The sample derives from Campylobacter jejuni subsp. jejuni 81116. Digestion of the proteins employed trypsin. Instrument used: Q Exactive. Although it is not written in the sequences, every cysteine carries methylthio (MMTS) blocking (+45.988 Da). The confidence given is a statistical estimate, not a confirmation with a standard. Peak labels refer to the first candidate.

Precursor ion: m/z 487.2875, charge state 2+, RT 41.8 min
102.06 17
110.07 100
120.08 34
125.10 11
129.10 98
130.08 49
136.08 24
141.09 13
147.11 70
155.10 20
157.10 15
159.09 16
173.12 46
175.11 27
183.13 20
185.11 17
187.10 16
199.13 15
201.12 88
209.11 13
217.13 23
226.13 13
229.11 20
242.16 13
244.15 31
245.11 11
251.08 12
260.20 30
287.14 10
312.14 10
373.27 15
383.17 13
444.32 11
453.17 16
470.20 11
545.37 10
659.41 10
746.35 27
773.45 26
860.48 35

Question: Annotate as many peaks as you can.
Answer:
147.11  y(1) +K
260.20  y(2) +L
444.32  y(4) +AI
545.37  y(5) +T
659.41  y(6) +N
773.45  y(7) +N
860.48  y(8) +S
201.12  b(2) +LS
287.14  NTA internal

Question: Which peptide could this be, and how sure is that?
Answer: LSNNTAILK (99%)

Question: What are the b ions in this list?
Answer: b2.

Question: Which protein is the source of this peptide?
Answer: Uncharacterized protein (A9333_06725, A0A5T0DQB1), residues 53 to 61; the same sequence is also encoded elsewhere (other genes: 27).

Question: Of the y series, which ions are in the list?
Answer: y1, y2, y4, y5, y6, y7 and y8.

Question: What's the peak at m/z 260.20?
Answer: Identity of m/z 260.20: y(2) - the last 2 residues (LK), charge 1+.